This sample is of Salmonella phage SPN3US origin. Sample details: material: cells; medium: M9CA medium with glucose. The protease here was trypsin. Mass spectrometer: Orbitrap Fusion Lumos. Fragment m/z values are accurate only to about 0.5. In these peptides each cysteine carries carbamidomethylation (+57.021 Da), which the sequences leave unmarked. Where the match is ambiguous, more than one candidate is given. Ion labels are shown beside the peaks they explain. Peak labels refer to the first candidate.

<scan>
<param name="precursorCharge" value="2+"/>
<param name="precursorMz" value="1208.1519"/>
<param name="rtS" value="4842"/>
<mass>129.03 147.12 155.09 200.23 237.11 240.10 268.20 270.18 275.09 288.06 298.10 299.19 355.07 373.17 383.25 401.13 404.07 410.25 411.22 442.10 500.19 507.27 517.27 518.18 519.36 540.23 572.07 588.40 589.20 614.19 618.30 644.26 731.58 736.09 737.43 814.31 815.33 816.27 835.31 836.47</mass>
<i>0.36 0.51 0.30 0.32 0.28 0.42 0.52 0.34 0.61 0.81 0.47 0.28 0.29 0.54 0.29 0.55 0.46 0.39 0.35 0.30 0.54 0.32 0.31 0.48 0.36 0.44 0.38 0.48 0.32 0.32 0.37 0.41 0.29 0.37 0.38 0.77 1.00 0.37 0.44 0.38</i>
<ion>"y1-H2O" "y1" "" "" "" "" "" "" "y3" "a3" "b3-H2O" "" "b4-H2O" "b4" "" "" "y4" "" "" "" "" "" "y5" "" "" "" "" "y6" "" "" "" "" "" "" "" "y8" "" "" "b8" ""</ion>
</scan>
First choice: FAPGIIHVIDEPLAQPEALEAGK - 0.90
Modifications: none | Theoretical neutral mass: 2414.2846 Da | Precursor mass error: +1.9 ppm | Matched intensity: 35% | Backbone bonds with an ion: 8 of 22 | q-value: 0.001 | Order taken from the database: F1-G4, I5-V8, I9-Q15, P16-E17, A21-G22